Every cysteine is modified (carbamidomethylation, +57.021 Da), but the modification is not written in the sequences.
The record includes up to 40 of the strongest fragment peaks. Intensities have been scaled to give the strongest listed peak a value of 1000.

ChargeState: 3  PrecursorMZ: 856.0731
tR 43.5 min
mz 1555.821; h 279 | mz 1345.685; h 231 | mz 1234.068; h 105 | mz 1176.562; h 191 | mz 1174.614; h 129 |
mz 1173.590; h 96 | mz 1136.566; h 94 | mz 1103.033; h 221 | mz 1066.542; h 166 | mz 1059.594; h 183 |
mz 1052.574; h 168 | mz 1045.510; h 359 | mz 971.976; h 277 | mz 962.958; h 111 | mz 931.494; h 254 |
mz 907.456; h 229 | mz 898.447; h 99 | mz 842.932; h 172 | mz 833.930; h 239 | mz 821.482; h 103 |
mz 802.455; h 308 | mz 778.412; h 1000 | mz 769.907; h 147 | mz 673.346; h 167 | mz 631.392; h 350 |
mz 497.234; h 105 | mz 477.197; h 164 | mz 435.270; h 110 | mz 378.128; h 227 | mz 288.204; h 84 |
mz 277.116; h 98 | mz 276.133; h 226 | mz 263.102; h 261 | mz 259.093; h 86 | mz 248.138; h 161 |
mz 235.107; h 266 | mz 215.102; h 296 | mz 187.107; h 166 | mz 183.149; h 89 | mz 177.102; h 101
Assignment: VDFDFEEEPLGNDKEGNPVFLR (confidence 99%)
Formula: C115H168N28O39
Error: -1.9 ppm
Explained intensity: 84%
Bonds covered: 16 of 21
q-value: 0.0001
Protein match: aconitate hydratase (TGGT1_226730, S7UWQ3)
Protein's organism: Toxoplasma gondii
Measured neutral mass: 2565.197 Da
Order taken from the database: P9-L10, G11-N12, G16-N17, P18-V19, L21-R22
Annotated peaks:
y2: 288.204
y3: 435.270
y5: 631.392
y7: 802.455
y8: 931.494
y9: 1059.594
y10: 1174.614
y12: 1345.685
y12 2+: 673.346
y14: 1555.821
y14 2+: 778.412
y15 2+: 842.932
y16 2+: 907.456
y17 2+: 971.976
y18 2+: 1045.510
y19 2+: 1103.033
y20 2+: 1176.562
y21 2+: 1234.068
b2: 215.102
b4: 477.197
y14-NH3 2+: 769.907
y15-H2O 2+: 833.930
y16-H2O 2+: 898.447
a2: 187.107
int(DF-CO): 235.107
int(EE): 259.093
int(DF): 263.102
int(FE): 277.116
int(DFD): 378.128
int(PLGND): 497.234

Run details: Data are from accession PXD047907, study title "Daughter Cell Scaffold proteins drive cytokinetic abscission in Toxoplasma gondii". Sample organism: Toxoplasma gondii GT1. Recorded for this sample: material: tachyzoites. Protein digestion was performed with trypsin. MS used: Q Exactive.